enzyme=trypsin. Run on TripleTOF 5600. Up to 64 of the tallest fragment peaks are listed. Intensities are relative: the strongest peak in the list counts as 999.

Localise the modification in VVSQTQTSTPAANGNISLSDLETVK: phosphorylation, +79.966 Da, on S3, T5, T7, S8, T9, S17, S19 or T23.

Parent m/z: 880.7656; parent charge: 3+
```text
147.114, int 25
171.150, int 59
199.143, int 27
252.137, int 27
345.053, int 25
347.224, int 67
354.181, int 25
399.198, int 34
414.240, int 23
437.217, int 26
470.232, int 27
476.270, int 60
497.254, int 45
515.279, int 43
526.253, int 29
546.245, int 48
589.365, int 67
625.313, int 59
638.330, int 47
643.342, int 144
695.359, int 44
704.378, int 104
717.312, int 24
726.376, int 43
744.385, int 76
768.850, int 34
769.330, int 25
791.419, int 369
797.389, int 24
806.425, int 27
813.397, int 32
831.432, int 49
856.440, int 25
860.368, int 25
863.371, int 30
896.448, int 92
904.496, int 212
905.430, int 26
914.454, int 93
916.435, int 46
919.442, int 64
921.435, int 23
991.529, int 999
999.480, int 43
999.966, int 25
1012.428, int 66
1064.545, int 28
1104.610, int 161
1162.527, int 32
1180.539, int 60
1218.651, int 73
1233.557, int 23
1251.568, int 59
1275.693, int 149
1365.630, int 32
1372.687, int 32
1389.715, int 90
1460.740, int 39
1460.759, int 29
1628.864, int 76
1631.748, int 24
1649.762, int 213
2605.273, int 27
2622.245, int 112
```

Site assignment: T9 (VVSQTQTST[Phospho]PAANGNISLSDLETVK). For b8 at 831.432 and y17++ at 905.430, T9 gives a match and placement on S8 gives none. Take b7 at 744.385, b8 at 831.432 and y17++ at 905.430: this evidence fits T9 and not T7. The assignment to T9 agrees with b6 at 643.342, b7 at 744.385 and b8 at 831.432, while the assignment to T5 does not.

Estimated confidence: high
Explained peaks: 147.114 (y1), 171.150 (a2), 199.143 (b2), 347.224 (y3), 399.198 (internal-NGNI), 414.240 (b4), 476.270 (y4), 515.279 (b5), 589.365 (y5), 643.342 (b6), 695.359 (y13++), 704.378 (y6), 726.376 (b7-H2O), 744.385 (b7), 791.419 (y7), 806.425 (y16-NH3++), 813.397 (b8-H2O), 831.432 (b8), 856.440 (y17-H3PO4++), 896.448 (y17-H2O++), 904.496 (y8), 905.430 (y17++), 914.454 (b9-H3PO4), 991.529 (y9), 999.480 (y19++), 1012.428 (b9), 1104.610 (y10), 1162.527 (b11-H2O), 1180.539 (b11), 1218.651 (y11), 1233.557 (b12-H2O), 1251.568 (b12), 1275.693 (y12), 1365.630 (b13), 1372.687 (y13-NH3), 1389.715 (y13), 1460.759 (y14), 1628.864 (y16), 1631.748 (b16-H2O), 1649.762 (b16)